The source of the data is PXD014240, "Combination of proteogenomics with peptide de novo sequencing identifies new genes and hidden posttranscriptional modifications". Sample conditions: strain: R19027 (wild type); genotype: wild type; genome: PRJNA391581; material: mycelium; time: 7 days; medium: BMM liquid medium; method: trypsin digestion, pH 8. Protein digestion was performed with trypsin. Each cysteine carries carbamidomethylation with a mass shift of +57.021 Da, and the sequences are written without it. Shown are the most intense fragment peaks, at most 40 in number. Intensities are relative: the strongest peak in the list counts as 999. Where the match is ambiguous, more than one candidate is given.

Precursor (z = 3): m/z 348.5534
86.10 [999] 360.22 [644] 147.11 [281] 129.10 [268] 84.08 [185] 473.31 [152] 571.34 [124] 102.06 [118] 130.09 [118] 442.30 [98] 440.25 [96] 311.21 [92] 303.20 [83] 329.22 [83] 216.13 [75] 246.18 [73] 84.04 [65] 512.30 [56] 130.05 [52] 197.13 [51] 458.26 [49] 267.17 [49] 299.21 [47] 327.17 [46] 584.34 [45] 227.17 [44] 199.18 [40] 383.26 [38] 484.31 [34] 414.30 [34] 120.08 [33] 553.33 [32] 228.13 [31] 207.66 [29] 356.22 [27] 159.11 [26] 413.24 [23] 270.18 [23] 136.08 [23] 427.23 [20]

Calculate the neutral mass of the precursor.
M = (m/z − 1.00728) × 3 = 1042.638 Da.

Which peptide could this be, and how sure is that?
SKLLEIGGVK
How sure: secure, 99%
Alternative assignments: none in contention

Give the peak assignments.
84.04 is imm E-H2O, 84.08 is imm K-NH3, 86.10 is imm L/I, 102.06 is imm E, 129.10 is y1-H2O, 130.09 is y1-NH3, 147.11 is y1, 199.18 is int LL-CO, 216.13 is b2, 227.17 is int LL, 228.13 is int IGG, 246.18 is y2, 303.20 is y3, 311.21 is b3-H2O, 329.22 is b3, 356.22 is int LLE, 360.22 is y4, 413.24 is int LEIG, 414.30 is a4, 442.30 is b4, 473.31 is y5, 484.31 is int KLLE, 553.33 is b5-H2O, 571.34 is b5, 584.34 is y6-H2O

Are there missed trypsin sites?
Uncut after K2; total 1.

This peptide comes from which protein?
DUF2433 domain-containing protein (SMACR_00681, A0A8S8ZWR2), residues 182 to 191.

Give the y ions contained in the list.
y1, y2, y3, y4 and y5.

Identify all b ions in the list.
b2, b3, b4 and b5.